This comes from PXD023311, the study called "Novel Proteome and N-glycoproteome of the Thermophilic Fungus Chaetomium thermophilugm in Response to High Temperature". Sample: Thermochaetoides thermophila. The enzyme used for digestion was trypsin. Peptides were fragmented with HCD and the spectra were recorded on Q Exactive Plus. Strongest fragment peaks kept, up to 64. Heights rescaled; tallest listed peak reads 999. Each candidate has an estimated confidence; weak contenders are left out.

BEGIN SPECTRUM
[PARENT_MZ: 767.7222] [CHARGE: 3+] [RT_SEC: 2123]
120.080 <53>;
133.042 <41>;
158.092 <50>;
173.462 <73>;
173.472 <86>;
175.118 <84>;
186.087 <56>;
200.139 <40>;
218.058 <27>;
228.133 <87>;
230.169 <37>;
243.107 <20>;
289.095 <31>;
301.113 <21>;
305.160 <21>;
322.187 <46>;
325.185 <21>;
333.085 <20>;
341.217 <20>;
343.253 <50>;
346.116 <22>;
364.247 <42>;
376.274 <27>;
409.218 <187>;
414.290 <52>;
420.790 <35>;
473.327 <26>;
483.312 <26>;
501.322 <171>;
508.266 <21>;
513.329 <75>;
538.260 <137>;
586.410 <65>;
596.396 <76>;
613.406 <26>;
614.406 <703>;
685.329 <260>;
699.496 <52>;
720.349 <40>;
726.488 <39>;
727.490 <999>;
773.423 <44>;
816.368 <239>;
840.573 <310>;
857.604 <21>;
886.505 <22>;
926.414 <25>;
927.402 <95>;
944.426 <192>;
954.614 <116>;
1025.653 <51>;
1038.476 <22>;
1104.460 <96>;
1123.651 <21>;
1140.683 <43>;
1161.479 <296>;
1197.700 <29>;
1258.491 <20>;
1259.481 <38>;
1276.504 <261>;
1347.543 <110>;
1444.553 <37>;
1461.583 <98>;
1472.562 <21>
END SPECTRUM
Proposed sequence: (tmt)-LASLLLNADGC(cam)QMFESFR (prob. 0.99)
Formula: C98[13C]4H162N25[15N]O30S2
Mass error: -2.1 ppm
Bond coverage: 17 of 17
Protein match: amidase (CTHT_0059210, G0SD75)
Residues: 356-373
Taxon: Chaetomium thermophilum
Measured neutral mass: 2300.145 Da
Order taken from the database: none
Fragment ions: {"120.080": "F immonium", "133.042": "C(cam) immonium", "158.092": "y1-NH3", "175.118": "y1", "186.087": "internal NA", "200.139": "internal LN-CO", "218.058": "internal GC(cam)", "228.133": "internal LN", "230.169": "whole tag", "289.095": "internal C(cam)Q", "301.113": "internal NAD", "305.160": "y2-NH3", "322.187": "y2", "333.085": "internal DGC(cam)", "341.217": "internal LLN", "343.253": "b1", "346.116": "internal GC(cam)Q", "409.218": "y3", "414.290": "b2", "473.327": "a3", "483.312": "b3-H2O", "501.322": "b3", "538.260": "y4", "586.410": "a4", "596.396": "b4-H2O", "614.406": "b4", "685.329": "y5", "699.496": "a5", "727.490": "b5", "816.368": "y6", "840.573": "b6", "926.414": "y7-H2O", "927.402": "y7-NH3", "944.426": "y7", "954.614": "b7", "1025.653": "b8", "1104.460": "y8", "1123.651": "b9-NH3", "1140.683": "b9", "1161.479": "y9", "1197.700": "b10", "1258.491": "y10-H2O", "1259.481": "y10-NH3", "1276.504": "y10", "1347.543": "y11", "1444.553": "y12-NH3", "1461.583": "y12"}